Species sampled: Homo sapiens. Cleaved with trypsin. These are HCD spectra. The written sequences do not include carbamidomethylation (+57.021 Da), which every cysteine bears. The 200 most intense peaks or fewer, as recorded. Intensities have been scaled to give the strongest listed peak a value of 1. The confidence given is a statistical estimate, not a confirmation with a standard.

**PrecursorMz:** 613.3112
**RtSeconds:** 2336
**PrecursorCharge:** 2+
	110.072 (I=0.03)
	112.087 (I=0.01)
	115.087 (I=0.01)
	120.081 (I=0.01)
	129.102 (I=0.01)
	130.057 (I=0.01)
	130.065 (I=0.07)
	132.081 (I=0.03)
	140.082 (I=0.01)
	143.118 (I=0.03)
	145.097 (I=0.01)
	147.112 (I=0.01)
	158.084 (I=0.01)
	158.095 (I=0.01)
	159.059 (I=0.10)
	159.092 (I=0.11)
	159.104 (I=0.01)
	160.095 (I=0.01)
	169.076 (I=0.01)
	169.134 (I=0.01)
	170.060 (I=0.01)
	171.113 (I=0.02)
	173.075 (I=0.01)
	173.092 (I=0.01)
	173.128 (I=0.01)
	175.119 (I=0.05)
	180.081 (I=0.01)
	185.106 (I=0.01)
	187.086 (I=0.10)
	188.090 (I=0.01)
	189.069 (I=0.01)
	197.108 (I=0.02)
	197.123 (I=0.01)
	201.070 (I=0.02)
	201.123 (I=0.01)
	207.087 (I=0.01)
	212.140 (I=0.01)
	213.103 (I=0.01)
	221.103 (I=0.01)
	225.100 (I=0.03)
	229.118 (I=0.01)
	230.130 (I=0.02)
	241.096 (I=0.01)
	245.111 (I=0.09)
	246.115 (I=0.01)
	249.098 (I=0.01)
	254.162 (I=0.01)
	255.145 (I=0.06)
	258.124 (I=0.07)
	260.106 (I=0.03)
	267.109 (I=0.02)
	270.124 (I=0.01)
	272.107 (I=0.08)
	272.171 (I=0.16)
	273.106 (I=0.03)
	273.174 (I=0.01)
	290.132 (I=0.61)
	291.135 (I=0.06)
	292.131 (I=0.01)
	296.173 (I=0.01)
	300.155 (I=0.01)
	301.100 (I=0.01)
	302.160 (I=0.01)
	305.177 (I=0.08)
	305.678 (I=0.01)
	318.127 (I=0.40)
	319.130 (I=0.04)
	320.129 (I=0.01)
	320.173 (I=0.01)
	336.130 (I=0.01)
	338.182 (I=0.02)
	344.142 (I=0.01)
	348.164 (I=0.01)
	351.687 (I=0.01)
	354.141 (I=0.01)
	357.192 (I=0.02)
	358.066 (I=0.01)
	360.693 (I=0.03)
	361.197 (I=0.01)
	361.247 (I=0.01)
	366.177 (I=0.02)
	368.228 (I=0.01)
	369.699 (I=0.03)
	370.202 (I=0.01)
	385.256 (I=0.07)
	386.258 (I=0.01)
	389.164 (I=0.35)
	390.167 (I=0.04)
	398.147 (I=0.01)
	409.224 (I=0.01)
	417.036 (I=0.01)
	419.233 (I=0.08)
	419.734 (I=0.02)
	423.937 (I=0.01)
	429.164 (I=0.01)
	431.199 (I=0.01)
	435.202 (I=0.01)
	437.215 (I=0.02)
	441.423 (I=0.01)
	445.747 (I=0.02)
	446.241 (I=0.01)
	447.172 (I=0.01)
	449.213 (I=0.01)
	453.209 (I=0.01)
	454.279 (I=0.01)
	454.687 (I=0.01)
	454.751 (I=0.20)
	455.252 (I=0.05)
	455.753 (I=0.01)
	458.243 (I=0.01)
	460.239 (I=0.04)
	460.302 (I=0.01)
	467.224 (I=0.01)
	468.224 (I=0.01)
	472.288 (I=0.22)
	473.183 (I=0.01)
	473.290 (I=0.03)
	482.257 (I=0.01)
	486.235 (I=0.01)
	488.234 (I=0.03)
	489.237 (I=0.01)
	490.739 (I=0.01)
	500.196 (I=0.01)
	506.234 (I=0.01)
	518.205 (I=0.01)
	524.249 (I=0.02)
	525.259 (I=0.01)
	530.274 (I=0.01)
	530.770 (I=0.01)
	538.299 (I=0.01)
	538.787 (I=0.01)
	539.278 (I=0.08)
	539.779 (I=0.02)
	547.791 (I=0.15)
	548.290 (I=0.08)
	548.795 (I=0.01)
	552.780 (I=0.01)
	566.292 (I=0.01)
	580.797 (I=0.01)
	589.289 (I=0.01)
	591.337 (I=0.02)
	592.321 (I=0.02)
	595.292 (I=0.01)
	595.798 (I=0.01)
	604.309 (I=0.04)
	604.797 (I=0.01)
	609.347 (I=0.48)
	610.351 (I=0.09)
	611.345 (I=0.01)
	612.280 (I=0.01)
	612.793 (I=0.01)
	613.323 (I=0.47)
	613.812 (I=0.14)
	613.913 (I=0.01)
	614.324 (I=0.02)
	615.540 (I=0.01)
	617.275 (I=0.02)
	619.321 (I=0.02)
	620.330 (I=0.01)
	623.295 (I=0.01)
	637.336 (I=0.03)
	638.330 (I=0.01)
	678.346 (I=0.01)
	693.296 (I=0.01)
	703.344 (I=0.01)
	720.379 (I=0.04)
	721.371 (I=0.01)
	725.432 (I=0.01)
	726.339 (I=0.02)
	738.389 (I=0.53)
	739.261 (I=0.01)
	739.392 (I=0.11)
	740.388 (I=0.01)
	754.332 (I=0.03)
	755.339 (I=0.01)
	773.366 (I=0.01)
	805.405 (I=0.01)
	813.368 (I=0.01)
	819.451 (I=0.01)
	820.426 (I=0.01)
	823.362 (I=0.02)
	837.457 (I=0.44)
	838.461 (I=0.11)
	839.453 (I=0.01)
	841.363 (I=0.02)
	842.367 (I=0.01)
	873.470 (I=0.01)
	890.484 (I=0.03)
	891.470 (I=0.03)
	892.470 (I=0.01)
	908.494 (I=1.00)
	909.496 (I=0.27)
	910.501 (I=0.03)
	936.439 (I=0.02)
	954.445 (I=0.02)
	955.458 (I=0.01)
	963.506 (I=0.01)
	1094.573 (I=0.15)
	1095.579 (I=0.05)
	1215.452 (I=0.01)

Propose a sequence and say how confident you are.
MWAVEHSLPR
Estimated confidence: confident
Other candidates: n/a

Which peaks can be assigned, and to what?
908.494 → y8
290.132 → a2
738.389 → y6
609.347 → y5
837.457 → y7
318.127 → b2
389.164 → b3
909.496 → y8 isotope
472.288 → y4
454.751 → y8^2
272.171 → y2
1094.573 → y9
547.791 → y9^2
838.461 → y7 isotope
159.092 → imm W
739.392 → y6 isotope
610.351 → y5 isotope
539.278 → y9-NH3^2
419.233 → y7^2
548.290 → y9^2 isotope
305.177 → y5^2
258.124 → internal WA
385.256 → y3
291.135 → a2 isotope
255.145 → y2-NH3
455.252 → y8^2 isotope
175.119 → y1
1095.579 → y9 isotope
390.167 → b3 isotope
319.130 → b2 isotope
720.379 → y6-H2O
604.309 → precursor-H2O^2
460.239 → a4
110.072 → imm H
143.118 → internal AV-CO
910.501 → y8 2nd isotope
488.234 → b4
369.699 → y6^2
225.100 → internal HS
473.290 → y4 isotope
360.693 → y6-H2O^2
890.484 → y8-H2O
891.470 → y8-NH3
754.332 → b6
230.130 → internal WA-CO
539.779 → y9-NH3^2 isotope
267.109 → internal EH
357.192 → internal WAV
171.113 → internal AV
445.747 → y8-H2O^2
437.215 → internal AVEH
936.439 → b8-H2O
591.337 → y5-H2O
592.321 → y5-NH3
419.734 → y7^2 isotope
954.445 → b8
841.363 → b7
726.339 → a6
617.275 → b5
338.182 → internal HSL
366.177 → internal VEH
823.362 → b7-H2O
336.130 → internal EHS-H2O
486.235 → internal WAVE
249.098 → internal EH-H2O
538.787 → y9-H2O^2
273.174 → y2 isotope
305.678 → y5^2 isotope
819.451 → y7-H2O
300.155 → internal AVE
467.224 → internal EHSL
455.753 → y8^2 2nd isotope
229.118 → internal VE
604.797 → precursor-NH3^2
296.173 → y5-H2O^2
842.367 → b7 isotope
548.795 → y9^2 2nd isotope
354.141 → internal EHS
453.209 → internal VEHS
454.279 → y4-H2O
755.339 → b6 isotope
386.258 → y3 isotope
201.123 → internal SL
320.173 → internal HSL-H2O
820.426 → y7-NH3
370.202 → y6^2 isotope
892.470 → y8-NH3 isotope
348.164 → internal VEH-H2O
173.128 → internal SL-CO
254.162 → y2-H2O
361.197 → y6-H2O^2 isotope
489.237 → b4 isotope
813.368 → a7
446.241 → y8-NH3^2
207.087 → internal HS-H2O
468.224 → internal EHSL isotope
112.087 → imm R-NH3
368.228 → y3-NH3
160.095 → imm W isotope